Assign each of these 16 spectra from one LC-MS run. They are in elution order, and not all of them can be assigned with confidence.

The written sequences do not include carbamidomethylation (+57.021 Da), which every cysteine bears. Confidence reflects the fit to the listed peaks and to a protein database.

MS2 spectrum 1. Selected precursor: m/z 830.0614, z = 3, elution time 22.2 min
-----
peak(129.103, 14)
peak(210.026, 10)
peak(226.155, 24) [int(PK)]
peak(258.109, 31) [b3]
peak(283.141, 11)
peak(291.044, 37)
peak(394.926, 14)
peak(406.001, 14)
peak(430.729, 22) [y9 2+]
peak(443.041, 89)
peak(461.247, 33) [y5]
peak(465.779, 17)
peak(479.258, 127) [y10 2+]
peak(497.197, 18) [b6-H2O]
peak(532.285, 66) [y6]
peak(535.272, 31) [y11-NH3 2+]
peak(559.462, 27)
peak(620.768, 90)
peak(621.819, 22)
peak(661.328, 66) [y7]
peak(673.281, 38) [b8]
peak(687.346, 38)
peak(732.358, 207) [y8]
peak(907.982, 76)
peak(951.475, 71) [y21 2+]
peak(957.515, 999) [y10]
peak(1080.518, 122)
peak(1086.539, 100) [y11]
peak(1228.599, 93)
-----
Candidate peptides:
1) EGAAGEASKDGAAGSAAEPKAEAGGATR isolated at M+1, probability 0.90
Formula: C99H163N33O42
Theoretical neutral mass: 2486.1633 Da
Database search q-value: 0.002
Species: Chlamydomonas reinhardtii
Observed mass: 2487.162 Da (M+1 peak)

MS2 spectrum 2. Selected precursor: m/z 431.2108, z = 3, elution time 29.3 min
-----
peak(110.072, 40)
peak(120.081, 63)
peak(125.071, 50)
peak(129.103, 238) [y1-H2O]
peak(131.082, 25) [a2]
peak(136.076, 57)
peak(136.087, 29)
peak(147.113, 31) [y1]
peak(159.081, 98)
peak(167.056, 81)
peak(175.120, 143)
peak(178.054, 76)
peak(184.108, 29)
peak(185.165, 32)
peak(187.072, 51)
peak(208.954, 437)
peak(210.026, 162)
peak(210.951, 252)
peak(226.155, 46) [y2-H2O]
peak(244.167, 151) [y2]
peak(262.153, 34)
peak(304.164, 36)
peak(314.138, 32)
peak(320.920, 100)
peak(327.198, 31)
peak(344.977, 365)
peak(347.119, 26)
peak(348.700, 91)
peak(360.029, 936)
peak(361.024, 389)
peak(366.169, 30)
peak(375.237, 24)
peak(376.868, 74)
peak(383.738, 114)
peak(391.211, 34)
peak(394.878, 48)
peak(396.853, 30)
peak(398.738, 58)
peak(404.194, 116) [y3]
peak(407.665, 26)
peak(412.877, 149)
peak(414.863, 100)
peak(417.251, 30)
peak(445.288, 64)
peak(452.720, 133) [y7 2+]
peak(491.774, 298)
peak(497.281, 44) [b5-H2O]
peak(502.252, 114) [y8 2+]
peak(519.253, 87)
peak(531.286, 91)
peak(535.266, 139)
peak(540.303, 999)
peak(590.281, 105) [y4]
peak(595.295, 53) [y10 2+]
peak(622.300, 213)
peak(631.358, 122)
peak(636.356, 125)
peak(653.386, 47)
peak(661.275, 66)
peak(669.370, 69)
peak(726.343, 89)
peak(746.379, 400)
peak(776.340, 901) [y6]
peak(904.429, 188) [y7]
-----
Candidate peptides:
1) TGEVKGEWCPK isolated at M+1, probability 0.99
Formula: C56H87N15O18S
Theoretical neutral mass: 1289.6074 Da
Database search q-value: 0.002
Species: Chlamydomonas reinhardtii
Observed mass: 1290.611 Da (M+1 peak)

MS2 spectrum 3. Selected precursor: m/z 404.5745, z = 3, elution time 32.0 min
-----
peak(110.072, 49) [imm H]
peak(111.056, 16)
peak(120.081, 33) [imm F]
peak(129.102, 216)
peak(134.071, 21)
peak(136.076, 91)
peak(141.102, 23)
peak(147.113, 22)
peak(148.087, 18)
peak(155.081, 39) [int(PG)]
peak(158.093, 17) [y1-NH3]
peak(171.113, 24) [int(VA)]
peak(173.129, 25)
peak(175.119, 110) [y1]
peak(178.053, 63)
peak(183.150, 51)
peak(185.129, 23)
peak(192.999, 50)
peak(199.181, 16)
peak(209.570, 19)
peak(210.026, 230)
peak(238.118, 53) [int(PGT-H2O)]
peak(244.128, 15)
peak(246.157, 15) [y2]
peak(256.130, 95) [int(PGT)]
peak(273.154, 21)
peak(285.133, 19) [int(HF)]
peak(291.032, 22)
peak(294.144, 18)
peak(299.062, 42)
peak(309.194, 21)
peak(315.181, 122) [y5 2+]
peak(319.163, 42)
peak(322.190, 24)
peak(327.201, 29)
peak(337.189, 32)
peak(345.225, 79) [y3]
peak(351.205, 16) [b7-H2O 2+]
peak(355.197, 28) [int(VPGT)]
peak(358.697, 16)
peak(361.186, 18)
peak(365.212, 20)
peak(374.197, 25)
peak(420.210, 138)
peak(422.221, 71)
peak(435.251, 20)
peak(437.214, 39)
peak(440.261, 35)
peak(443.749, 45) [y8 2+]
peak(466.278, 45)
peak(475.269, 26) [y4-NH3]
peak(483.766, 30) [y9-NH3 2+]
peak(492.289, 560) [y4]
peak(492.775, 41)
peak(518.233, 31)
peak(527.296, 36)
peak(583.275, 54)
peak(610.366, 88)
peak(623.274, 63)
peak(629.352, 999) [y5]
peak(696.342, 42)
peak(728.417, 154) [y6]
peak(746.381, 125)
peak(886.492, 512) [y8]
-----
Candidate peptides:
1) KVPGTVHFVAR isolated at M+1, probability 0.99
Formula: C56H91N17O13
Theoretical neutral mass: 1209.6982 Da
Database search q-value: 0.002
Species: Chlamydomonas reinhardtii
Observed mass: 1210.702 Da (M+1 peak)

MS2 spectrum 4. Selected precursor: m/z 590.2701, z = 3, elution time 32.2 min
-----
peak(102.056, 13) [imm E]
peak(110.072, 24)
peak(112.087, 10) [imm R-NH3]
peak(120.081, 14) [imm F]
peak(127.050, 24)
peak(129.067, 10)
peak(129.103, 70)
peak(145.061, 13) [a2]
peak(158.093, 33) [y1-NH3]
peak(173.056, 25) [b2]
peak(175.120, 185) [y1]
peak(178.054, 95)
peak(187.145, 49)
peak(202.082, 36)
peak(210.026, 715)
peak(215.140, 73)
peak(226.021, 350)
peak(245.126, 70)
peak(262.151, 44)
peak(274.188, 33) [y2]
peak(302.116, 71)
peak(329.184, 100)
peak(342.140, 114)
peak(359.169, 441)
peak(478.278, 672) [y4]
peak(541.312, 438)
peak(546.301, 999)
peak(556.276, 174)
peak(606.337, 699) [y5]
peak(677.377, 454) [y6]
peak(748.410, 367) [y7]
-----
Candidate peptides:
1) GDSSGEKNEDAAQGFVR isolated at M+2, probability 0.90
Formula: C71H111N23O30
Theoretical neutral mass: 1765.7867 Da
Species: Chlamydomonas reinhardtii
Observed mass: 1767.788 Da (M+2 peak)

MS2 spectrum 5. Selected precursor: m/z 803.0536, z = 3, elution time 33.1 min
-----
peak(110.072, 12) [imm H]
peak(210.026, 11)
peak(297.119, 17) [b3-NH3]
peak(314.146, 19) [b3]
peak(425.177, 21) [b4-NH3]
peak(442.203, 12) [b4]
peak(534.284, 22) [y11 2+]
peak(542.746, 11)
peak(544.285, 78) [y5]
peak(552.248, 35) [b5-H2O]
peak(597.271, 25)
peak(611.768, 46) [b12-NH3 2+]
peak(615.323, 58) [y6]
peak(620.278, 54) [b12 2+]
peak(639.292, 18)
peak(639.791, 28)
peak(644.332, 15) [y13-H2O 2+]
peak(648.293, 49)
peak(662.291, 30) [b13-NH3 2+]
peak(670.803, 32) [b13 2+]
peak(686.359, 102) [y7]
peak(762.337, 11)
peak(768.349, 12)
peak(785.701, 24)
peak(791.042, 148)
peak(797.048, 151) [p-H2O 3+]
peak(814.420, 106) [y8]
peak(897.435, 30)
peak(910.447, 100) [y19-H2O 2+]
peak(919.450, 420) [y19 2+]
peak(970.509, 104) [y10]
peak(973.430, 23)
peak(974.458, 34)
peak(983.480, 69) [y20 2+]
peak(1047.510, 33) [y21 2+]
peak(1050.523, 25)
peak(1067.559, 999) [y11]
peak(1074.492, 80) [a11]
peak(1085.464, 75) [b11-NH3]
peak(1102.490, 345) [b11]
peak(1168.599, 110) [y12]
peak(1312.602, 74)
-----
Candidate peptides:
1) QGQQQPAAAAEHTPGVQAAPTGNR with a sodium ion in place of a proton (+21.982 Da) (unlocalised), probability 0.40
Observed mass: 2406.139 Da

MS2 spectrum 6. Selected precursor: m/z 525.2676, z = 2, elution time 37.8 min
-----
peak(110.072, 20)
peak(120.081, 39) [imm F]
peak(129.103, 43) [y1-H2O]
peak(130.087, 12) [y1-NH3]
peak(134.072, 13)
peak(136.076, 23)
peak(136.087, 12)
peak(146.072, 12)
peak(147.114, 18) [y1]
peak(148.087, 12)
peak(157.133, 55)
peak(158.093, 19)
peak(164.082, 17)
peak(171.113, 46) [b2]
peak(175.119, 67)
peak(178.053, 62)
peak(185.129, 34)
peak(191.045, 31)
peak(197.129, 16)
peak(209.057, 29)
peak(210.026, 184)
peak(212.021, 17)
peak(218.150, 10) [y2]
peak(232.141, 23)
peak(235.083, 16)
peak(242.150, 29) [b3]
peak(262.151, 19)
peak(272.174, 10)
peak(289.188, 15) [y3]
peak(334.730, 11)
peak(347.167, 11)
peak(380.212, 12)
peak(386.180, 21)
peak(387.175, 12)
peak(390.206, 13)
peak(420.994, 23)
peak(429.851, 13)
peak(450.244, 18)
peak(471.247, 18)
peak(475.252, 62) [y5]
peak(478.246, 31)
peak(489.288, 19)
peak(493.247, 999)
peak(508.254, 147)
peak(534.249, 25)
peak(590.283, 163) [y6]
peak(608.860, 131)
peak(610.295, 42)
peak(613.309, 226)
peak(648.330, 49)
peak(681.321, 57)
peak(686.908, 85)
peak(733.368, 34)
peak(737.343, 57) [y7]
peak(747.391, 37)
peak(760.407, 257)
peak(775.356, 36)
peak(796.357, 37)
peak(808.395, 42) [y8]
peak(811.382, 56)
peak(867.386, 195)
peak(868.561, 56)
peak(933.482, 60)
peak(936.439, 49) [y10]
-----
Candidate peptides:
1) LGAAFN(deam)GEAAK, probability 0.90
Formula: C46H72N12O16
Theoretical neutral mass: 1048.5189 Da
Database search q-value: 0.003
Observed mass: 1048.521 Da

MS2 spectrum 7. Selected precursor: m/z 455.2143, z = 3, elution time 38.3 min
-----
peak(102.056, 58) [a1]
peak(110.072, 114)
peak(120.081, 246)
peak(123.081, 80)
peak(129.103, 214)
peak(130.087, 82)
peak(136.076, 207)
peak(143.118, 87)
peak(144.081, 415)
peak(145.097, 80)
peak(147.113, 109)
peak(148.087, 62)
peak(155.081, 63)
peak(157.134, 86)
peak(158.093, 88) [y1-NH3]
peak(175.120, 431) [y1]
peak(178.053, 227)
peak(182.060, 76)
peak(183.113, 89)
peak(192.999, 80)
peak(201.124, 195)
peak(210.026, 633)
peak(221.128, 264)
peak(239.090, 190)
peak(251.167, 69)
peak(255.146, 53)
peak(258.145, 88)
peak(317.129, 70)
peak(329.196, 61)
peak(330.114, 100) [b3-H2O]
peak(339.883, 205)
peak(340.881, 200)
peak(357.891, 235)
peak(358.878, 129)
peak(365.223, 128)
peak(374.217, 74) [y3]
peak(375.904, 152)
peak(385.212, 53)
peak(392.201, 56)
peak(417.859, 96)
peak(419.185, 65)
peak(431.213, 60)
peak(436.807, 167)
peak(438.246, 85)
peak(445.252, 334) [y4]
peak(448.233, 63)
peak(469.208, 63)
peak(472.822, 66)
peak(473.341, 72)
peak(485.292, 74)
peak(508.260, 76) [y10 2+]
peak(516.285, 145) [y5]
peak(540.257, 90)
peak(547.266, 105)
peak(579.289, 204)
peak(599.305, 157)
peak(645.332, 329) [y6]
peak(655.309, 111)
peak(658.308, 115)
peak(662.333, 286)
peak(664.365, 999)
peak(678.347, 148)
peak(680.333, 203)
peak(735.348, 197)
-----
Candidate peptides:
1) EAM(ox)EGALEAAAQR isolated at M+1, probability 0.99
Formula: C54H91N17O22S
Theoretical neutral mass: 1361.6245 Da
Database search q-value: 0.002
Species: Chlamydomonas reinhardtii
Observed mass: 1362.621 Da (M+1 peak)

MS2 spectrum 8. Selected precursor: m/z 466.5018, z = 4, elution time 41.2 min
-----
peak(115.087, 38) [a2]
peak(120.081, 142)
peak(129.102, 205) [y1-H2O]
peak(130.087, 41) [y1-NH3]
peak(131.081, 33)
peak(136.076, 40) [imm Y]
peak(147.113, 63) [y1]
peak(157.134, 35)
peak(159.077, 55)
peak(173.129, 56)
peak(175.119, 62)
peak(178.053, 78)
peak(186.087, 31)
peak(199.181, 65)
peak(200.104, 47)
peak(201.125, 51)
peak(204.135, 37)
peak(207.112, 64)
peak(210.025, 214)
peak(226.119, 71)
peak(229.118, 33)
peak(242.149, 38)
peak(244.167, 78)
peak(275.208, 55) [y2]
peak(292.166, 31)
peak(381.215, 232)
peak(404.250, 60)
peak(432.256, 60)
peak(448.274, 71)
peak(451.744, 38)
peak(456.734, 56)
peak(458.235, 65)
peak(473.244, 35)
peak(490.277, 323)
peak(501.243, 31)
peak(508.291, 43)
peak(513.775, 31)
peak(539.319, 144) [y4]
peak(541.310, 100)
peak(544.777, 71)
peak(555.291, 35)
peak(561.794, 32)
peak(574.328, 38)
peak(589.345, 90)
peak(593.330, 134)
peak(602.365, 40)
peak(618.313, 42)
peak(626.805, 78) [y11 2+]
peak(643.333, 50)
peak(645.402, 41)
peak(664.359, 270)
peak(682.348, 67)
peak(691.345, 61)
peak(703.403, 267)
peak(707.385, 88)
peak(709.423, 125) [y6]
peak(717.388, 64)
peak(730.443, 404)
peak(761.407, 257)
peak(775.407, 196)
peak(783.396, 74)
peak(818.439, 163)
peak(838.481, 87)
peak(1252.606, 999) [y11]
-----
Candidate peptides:
1) AAILNKPDSDEGLTYKK, probability 0.90
Formula: C82H135N21O28
Theoretical neutral mass: 1861.9785 Da
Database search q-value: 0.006
Species: Chlamydomonas reinhardtii
Observed mass: 1861.978 Da
Peptide ends: one end was not made by the enzyme

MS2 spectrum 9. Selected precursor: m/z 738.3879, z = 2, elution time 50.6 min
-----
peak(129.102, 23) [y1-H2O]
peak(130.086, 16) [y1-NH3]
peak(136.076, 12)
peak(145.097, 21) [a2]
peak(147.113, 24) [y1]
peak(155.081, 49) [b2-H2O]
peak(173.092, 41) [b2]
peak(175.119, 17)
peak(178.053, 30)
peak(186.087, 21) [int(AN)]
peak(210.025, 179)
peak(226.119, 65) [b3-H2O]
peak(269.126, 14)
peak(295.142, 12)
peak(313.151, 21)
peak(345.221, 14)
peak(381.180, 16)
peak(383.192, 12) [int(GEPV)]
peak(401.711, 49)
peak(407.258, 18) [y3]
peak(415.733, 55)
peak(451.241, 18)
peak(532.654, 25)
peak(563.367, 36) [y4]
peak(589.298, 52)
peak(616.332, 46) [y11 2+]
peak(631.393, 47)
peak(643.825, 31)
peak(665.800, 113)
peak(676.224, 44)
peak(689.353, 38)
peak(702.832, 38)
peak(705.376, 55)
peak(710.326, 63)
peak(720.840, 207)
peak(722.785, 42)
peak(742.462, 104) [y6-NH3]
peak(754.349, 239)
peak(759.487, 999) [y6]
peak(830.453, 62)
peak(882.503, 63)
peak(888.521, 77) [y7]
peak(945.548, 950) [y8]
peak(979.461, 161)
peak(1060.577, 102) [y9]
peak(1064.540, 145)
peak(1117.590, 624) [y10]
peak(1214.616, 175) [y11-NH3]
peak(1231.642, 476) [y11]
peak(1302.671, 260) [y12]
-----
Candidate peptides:
1) ATANGDGEPVRFLK isolated at M+1, probability 0.99
Formula: C64H103N19O21
Theoretical neutral mass: 1473.7576 Da
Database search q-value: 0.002
Species: Chlamydomonas reinhardtii
Observed mass: 1474.761 Da (M+1 peak)

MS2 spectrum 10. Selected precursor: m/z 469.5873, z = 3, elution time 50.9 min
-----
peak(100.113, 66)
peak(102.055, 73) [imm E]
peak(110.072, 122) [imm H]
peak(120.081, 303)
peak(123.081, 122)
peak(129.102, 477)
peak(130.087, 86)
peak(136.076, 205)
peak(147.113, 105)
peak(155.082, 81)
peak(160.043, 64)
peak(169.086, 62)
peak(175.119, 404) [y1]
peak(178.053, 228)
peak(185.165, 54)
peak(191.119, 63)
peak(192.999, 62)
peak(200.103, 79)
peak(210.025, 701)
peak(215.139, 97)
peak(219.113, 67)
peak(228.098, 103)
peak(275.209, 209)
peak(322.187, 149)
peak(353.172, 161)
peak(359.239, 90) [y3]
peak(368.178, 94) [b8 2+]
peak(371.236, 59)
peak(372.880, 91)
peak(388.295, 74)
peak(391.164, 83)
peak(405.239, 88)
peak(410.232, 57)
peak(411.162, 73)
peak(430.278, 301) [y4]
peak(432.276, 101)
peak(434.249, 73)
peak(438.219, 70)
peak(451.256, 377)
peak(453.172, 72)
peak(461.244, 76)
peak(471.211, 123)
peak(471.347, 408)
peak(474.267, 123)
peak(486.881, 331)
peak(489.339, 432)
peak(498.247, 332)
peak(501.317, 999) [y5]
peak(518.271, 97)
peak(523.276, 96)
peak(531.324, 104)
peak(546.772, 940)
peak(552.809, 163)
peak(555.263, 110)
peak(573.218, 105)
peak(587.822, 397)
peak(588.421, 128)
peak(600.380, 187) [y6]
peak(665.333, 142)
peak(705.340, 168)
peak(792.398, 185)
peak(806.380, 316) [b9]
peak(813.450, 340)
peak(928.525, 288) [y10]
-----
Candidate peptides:
1) TPAAHGAEAVAAAIR isolated at M+1, probability 0.90
Formula: C60H100N20O19
Theoretical neutral mass: 1404.7474 Da
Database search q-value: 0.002
Species: Chlamydomonas reinhardtii
Observed mass: 1405.740 Da (M+1 peak)

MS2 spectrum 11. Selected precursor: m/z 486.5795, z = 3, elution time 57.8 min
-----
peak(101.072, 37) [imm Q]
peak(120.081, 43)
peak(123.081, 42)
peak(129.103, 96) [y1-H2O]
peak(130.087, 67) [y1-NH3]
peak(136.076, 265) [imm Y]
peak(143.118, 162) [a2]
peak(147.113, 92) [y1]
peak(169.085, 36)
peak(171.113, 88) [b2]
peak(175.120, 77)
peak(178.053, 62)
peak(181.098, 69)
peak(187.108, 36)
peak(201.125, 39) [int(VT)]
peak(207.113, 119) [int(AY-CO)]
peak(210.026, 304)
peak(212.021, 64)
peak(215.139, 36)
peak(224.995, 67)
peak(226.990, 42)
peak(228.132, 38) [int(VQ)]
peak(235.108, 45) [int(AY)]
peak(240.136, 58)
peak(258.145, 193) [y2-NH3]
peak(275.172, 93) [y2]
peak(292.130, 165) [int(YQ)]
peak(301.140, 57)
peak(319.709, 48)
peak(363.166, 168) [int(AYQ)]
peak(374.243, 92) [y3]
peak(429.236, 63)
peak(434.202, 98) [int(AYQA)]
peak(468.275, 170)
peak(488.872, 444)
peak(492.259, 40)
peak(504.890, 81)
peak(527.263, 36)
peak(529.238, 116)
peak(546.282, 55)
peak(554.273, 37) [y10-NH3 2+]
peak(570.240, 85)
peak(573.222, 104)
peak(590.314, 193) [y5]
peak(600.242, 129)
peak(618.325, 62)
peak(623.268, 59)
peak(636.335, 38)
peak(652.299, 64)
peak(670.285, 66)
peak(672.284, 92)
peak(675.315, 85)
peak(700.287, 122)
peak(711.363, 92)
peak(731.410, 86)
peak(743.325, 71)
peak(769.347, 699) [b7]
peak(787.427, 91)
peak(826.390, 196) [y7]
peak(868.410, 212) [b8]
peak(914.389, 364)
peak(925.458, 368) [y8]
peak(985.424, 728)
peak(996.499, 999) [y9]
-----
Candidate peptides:
1) VAYQAVDVTDVQK with a sodium ion in place of a proton (+21.982 Da); the site is not settled, probability 0.90
Species: Chlamydomonas reinhardtii
Observed mass: 1456.717 Da

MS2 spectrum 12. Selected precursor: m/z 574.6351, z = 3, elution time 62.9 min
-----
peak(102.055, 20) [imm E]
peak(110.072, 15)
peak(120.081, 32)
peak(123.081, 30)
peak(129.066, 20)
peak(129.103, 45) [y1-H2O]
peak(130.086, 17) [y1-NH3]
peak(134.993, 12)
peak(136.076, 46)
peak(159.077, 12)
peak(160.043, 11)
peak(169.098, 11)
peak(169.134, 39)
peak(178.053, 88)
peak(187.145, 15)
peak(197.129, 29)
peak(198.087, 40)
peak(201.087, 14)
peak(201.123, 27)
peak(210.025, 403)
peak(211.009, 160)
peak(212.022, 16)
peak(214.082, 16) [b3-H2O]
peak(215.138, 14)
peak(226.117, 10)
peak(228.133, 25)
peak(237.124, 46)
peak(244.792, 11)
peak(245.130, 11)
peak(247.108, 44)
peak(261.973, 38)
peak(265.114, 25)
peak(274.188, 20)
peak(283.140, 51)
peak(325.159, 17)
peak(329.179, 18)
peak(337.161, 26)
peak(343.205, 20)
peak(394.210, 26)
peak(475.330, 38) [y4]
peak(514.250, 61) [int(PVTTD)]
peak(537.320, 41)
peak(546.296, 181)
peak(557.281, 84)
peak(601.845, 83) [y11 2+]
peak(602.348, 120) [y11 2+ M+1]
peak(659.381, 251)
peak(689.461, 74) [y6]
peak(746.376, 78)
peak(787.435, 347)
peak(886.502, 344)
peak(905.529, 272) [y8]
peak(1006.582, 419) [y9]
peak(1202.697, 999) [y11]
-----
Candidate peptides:
1) SSGSAEPVTTDITSKLK isolated at M+1, probability 0.85
Formula: C72H125N19O29
Theoretical neutral mass: 1719.8891 Da
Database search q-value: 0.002
Species: Chlamydomonas reinhardtii
Observed mass: 1720.883 Da (M+1 peak)

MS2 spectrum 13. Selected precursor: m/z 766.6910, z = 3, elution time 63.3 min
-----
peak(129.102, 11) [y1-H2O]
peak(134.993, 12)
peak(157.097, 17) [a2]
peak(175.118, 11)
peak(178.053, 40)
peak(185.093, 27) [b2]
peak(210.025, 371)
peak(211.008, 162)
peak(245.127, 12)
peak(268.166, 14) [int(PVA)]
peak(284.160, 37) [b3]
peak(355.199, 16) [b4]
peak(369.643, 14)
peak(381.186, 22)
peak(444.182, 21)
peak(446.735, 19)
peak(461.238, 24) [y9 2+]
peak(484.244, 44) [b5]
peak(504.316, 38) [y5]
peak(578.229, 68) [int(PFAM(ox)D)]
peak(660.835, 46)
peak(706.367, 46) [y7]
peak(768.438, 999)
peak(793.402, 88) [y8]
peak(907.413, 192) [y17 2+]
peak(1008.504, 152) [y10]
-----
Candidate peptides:
1) SPVAEPFAM(ox)DVESQSSDGAKTK isolated at M+1, probability 0.90
Formula: C96H153N25O38S
Theoretical neutral mass: 2296.0529 Da
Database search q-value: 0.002
Species: Chlamydomonas reinhardtii
Observed mass: 2297.051 Da (M+1 peak)

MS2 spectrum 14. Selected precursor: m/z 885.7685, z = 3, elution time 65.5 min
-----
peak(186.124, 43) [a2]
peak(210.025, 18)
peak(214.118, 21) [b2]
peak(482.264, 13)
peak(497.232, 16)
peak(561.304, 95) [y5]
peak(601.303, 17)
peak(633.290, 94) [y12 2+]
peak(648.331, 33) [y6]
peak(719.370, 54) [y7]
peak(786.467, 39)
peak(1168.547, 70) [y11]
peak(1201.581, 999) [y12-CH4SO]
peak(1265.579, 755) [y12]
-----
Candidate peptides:
1) NVSFKPLSNTNSVPSTNM(ox)ASPTTSR isolated at M+2, probability 0.85
Formula: C110H181N33O41S
Theoretical neutral mass: 2652.2813 Da
Observed mass: 2654.284 Da (M+2 peak)

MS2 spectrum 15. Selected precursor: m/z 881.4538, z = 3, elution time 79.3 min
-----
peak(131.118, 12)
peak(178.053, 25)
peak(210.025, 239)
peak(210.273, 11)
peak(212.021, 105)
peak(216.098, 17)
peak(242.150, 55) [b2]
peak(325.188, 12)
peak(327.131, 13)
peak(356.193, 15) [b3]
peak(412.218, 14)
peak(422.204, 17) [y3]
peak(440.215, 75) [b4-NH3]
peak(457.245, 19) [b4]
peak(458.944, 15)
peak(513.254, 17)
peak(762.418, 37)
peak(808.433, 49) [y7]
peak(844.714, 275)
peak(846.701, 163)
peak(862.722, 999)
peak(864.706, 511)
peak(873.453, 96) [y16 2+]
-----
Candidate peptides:
1) LQNTPVQDPNISSPDKVLTTAM(ox)QK isolated at M+1, probability 0.85
Formula: C112H189N31O40S
Theoretical neutral mass: 2640.3429 Da
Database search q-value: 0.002
Observed mass: 2641.340 Da (M+1 peak)

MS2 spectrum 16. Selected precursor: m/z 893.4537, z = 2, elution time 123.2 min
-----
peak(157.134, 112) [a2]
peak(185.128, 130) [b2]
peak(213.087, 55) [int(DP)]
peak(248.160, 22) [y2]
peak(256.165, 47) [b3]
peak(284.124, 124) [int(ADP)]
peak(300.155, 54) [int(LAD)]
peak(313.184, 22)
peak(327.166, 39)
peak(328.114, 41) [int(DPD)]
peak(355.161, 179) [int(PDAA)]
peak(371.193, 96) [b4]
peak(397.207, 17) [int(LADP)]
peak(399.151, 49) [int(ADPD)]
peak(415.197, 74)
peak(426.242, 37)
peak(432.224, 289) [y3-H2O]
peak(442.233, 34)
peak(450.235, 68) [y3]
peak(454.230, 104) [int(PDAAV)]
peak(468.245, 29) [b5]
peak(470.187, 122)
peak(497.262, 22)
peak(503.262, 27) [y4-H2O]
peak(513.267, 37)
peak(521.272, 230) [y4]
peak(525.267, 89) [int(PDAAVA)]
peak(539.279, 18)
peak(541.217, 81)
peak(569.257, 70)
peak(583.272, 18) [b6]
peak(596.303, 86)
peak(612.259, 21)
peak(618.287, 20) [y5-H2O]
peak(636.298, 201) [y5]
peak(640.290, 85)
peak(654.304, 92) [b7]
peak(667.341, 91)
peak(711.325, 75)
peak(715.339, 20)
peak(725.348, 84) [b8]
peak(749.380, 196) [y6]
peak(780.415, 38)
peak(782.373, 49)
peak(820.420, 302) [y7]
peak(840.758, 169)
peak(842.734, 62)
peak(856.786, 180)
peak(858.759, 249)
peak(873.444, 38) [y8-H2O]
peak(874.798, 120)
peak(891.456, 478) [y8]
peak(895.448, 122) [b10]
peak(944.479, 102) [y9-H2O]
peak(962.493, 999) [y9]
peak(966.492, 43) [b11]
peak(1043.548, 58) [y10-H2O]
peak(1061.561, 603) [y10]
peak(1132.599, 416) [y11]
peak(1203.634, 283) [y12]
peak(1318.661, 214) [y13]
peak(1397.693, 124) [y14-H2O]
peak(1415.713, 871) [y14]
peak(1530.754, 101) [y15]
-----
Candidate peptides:
1) ALADPDAAVAAALDAW(ox)TK, probability 0.75
Observed mass: 1784.893 Da

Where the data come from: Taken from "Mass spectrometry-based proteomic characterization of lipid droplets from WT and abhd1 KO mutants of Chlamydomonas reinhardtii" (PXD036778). Material from Chlamydomonas reinhardtii was analysed. Lipid droplets isolated by sucrose gradient flotation from French-press lysed N-starved cells, detergent and salt washed, trypsin digested, nanoLC-MS/MS on Q Exactive HF, label-free. Conditions of this sample: material: isolated lipid droplets; treatment: nitrogen starvation; genotype: abhd1-2 knockout. Protease used: trypsin. Acquisition instrument: Q Exactive HF.